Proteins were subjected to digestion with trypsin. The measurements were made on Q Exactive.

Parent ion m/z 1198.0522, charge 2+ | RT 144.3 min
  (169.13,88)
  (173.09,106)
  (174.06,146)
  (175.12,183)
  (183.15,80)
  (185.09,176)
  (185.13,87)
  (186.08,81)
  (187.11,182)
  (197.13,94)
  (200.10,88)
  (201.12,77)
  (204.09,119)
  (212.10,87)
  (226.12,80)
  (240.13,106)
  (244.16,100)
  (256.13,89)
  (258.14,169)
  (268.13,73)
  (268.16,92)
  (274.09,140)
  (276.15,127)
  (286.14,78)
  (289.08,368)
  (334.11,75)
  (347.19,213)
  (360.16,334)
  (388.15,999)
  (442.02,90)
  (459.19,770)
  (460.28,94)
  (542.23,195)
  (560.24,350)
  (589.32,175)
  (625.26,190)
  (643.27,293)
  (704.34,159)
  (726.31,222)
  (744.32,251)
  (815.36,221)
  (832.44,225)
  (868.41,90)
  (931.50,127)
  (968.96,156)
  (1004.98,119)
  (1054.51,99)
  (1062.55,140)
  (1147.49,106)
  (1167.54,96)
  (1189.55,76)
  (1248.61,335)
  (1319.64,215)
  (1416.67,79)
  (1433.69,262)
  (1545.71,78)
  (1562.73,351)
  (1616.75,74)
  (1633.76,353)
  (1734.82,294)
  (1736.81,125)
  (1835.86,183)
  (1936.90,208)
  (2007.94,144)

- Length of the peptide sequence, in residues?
  22 residues.

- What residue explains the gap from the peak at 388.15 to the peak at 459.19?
  The spacing comes out at 71.04. That corresponds to alanine (A), residue mass 71.04.

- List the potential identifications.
  (ac)-MDVATTTAENAGEMVKDELAEK
Chance of being right: 99%
Other candidates: n/a

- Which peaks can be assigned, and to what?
  276.15 (y2 +EK) | 347.19 (y3 +A) | 460.28 (y4 +L) | 589.32 (y5 +E) | 704.34 (y6 +D) | 832.44 (y7 +K) | 931.50 (y8 +V) | 1062.55 (y9 +M) | 1248.61 (y11 +GE) | 1319.64 (y12 +A) | 1433.69 (y13 +N) | 1562.73 (y14 +E) | 1633.76 (y15 +A) | 1734.82 (y16 +T) | 1835.86 (y17 +T) | 1936.90 (y18 +T) | 968.96 (y18(2+)) | 2007.94 (y19 +A) | 174.06 (b1 +(ac)-M) | 289.08 (b2 +D) | 388.15 (b3 +V) | 459.19 (b4 +A) | 560.24 (b5 +T) | 1147.49 (b11) | 258.14 (y2-H2O) | 1416.67 (y13-NH3) | 1545.71 (y14-NH3) | 542.23 (b5-H2O) | 643.27 (b6-H2O) | 744.32 (b7-H2O) | 815.36 (b8-H2O) | 360.16 (a3) | 173.09 (internal AT) | 185.13 (internal LA) | 286.14 (internal DVA)

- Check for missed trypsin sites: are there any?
  The number of missed sites is 1: after K16.